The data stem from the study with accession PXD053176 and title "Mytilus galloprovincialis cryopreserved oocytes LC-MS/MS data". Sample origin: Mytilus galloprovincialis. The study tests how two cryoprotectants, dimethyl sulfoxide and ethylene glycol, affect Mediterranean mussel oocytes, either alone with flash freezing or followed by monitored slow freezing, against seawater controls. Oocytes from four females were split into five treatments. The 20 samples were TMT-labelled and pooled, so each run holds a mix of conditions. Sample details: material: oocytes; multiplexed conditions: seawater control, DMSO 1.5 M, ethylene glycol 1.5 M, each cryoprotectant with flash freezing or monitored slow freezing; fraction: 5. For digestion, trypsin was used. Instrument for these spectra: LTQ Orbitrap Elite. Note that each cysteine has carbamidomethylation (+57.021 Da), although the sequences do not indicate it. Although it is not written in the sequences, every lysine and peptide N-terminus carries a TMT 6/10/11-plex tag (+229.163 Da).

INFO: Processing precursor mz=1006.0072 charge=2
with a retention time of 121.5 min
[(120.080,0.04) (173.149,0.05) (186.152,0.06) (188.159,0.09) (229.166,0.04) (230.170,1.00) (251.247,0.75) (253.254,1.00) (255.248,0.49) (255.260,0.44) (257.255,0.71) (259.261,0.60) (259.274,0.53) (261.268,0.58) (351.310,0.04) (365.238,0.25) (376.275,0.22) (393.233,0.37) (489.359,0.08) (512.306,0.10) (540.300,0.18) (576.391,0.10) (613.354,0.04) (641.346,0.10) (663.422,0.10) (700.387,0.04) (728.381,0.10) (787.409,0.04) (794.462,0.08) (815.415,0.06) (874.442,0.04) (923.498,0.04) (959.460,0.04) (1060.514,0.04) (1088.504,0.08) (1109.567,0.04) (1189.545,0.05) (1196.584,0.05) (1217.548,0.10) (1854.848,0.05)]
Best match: YFTSSSGEEMSSLK [99%]
Molecular formula: C82[13C]8H141N17[15N]2O30S
Monoisotopic mass: 2010.0022 Da
Precursor mass error: -1.1 ppm
Bonds covered: 13 of 13
Observed mass: 2010.000 Da
Stretches of unproven order: none
Interpreted peaks:
120.08: immonium F
230.17: tag ion
365.24: a1
376.28: y1
393.23: b1
489.36: y2
512.31: a2
540.30: b2
576.39: y3
613.35: a3
641.35: b3
663.42: y4
700.39: a4
728.38: b4
794.46: y5
815.42: b5
923.50: y6
959.46: b7
1060.51: a8
1088.50: b8
1109.57: y8
1217.55: b9